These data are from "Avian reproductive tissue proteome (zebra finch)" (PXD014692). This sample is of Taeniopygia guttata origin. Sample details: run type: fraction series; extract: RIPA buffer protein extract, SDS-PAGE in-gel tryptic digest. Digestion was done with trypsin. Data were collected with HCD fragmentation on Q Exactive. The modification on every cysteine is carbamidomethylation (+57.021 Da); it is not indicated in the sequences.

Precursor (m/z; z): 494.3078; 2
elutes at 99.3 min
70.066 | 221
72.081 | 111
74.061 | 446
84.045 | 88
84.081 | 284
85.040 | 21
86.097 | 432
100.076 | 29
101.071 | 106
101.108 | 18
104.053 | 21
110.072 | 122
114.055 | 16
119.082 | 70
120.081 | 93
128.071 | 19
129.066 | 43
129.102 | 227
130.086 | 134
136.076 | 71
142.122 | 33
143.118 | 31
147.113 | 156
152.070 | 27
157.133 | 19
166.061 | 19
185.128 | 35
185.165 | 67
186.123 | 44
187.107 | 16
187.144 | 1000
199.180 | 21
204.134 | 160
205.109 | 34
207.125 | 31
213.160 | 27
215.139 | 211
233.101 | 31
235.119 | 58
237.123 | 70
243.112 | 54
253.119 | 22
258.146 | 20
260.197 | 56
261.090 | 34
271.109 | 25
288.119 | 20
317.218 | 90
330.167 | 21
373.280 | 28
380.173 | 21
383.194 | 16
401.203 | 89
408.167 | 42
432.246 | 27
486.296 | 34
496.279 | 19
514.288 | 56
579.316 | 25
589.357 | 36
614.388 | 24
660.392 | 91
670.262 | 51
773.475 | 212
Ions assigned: a1 = 74.061; imm K-17 = 84.081; imm L/I = 86.097; imm K = 101.108; y1-18 = 129.102; y1-17 = 130.086; y1 = 147.113; int LA-28 = 157.133; int LA = 185.128; a2 = 187.144; b2 = 215.139; y2 = 260.197; int ATD = 288.119; int TDI = 330.167; y3 = 373.280; int LATD = 401.203; y5 = 589.357; y6 = 660.392; y7 = 773.475
Suggested sequence: TILATDILK
Assignment confidence: firm
Competing matches: none
Mods: none
Monoisotopic mass: 986.6012 Da
Mass error: -0.2 ppm
Explained intensity: 61%
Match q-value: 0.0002
Residues whose order the peaks leave open: T1-I2, T5-D6